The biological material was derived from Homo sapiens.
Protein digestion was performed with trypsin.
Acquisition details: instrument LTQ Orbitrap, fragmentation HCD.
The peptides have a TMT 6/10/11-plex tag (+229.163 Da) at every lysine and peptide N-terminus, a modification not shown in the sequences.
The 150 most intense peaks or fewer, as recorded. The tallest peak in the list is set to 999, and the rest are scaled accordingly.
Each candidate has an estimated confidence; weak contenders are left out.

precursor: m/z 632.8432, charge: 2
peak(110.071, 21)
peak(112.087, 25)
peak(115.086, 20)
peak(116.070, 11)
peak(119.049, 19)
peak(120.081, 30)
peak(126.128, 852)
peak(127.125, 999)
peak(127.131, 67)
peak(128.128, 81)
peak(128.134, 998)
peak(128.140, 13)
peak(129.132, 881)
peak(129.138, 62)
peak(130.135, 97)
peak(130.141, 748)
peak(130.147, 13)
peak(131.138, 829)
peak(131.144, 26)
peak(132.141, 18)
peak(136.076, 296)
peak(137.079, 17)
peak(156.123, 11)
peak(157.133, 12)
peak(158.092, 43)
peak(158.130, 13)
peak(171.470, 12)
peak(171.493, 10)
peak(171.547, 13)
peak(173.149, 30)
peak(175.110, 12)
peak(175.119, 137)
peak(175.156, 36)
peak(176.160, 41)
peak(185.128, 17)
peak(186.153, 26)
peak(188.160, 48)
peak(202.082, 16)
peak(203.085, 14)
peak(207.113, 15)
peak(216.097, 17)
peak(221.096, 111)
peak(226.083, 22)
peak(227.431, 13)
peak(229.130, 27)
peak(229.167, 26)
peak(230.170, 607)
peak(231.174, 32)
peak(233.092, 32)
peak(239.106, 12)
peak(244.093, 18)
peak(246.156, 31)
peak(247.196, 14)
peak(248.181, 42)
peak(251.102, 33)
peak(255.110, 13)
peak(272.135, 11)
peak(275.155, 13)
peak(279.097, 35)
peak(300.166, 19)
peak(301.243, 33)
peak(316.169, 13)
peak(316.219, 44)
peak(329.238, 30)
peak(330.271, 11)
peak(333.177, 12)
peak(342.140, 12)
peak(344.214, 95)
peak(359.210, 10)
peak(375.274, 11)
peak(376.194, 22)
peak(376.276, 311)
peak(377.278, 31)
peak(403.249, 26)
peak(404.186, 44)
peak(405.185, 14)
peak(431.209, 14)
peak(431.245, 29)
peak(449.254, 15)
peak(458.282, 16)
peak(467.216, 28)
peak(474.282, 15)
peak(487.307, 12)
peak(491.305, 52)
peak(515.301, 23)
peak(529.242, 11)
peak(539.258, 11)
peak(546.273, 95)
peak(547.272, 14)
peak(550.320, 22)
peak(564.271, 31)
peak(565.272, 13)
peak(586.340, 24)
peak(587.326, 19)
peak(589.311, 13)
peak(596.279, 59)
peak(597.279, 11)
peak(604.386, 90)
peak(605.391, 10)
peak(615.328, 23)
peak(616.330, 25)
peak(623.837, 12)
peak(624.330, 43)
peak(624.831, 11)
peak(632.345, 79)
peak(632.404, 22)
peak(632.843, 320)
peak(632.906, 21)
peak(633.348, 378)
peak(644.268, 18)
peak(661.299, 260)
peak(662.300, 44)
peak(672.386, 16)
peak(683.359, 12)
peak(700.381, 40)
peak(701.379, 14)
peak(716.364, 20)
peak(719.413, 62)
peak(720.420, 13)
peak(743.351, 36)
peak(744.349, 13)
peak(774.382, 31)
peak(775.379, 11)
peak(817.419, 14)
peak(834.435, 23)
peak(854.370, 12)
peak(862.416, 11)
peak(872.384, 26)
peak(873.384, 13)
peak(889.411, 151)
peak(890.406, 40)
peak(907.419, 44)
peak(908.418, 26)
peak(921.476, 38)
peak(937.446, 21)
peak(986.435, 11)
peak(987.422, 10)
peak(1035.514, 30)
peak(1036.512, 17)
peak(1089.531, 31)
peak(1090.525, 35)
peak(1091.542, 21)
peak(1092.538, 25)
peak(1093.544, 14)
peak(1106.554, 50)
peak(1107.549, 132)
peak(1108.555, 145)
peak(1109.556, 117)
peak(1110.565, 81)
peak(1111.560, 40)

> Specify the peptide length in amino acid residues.
A total of 7 residues.

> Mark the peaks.
127.125 -> reporter, 128.134 -> reporter, 129.132 -> reporter, 126.128 -> reporter, 131.138 -> reporter, 130.141 -> reporter, 230.170 -> intact tag, 633.348 -> precursor^2+ M+1, 632.843 -> precursor^2+, 376.276 -> y1, 661.299 -> b4, 889.411 -> b6, 130.135 -> reporter, 546.273 -> b3, 344.214 -> b1, 604.386 -> y3, 128.128 -> reporter, 127.131 -> reporter, 129.138 -> reporter, 719.413 -> y4, 491.305 -> y2, 316.219 -> a1, 662.300 -> b4 M+1, 624.330 -> precursor-NH3^2+, 921.476 -> y6, 231.174 -> intact tag M+1, 774.382 -> b5, 377.278 -> y1 M+1, 431.245 -> b2, 403.249 -> a2, 872.384 -> b6-NH3, 131.144 -> reporter, 834.435 -> y5, 132.141 -> reporter M+1, 644.268 -> b4-NH3, 474.282 -> y2-NH3, 547.272 -> b3 M+1, 817.419 -> y5-NH3, 128.140 -> reporter, 720.420 -> y4 M+1, 130.147 -> reporter, 873.384 -> b6-NH3 M+1, 623.837 -> precursor-H2O^2+, 529.242 -> b3-NH3, 775.379 -> b5 M+1, 624.831 -> precursor-NH3^2+ M+1, 605.391 -> y3 M+1

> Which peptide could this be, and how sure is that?
NSDDIDK
Probability correct: 99%
Competing matches: n/a